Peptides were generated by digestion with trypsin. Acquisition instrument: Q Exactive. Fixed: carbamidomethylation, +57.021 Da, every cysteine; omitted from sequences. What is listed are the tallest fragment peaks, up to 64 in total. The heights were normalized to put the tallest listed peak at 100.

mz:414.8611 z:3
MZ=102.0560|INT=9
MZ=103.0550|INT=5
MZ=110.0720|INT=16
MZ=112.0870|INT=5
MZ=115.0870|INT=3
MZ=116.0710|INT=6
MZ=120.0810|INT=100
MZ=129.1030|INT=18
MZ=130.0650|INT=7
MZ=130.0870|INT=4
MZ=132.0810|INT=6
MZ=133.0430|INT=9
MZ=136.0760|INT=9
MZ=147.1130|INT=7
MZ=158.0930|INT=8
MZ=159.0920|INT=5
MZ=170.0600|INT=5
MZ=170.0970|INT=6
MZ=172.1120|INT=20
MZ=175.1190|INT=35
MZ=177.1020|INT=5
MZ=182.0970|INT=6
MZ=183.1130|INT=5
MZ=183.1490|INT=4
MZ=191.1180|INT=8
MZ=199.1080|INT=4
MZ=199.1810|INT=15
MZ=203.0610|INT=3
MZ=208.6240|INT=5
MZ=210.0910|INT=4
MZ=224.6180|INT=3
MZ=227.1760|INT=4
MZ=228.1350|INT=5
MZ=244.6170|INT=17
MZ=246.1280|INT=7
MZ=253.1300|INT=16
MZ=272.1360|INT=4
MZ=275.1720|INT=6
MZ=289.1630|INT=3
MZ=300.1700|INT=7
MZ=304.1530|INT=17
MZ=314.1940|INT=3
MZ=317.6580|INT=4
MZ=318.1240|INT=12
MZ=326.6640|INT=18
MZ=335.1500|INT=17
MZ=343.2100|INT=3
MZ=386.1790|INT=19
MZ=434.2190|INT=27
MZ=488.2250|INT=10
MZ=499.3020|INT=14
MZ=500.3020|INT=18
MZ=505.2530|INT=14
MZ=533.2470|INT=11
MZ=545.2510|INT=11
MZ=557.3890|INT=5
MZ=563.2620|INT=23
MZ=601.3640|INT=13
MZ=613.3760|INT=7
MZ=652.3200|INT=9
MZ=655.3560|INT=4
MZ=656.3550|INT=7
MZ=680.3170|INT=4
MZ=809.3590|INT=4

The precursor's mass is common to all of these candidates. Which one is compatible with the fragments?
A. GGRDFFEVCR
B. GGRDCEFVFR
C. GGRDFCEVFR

Option A, GGRDFFEVCR. How many b and y ions match? 8 for A, 2 for B and 3 for C.

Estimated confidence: 99%
Ions assigned:
175.1190: y1
335.1500: y2
434.2190: y3
563.2620: y4
386.1790: b4
533.2470: b5
680.3170: b6
809.3590: b7
158.0930: y1-NH3
318.1240: y2-NH3
545.2510: y4-H2O
505.2530: a5
652.3200: a6
102.0560: Imm-E
112.0870: Imm-R-NH3
120.0810: Imm-F
133.0430: Imm-C(cam)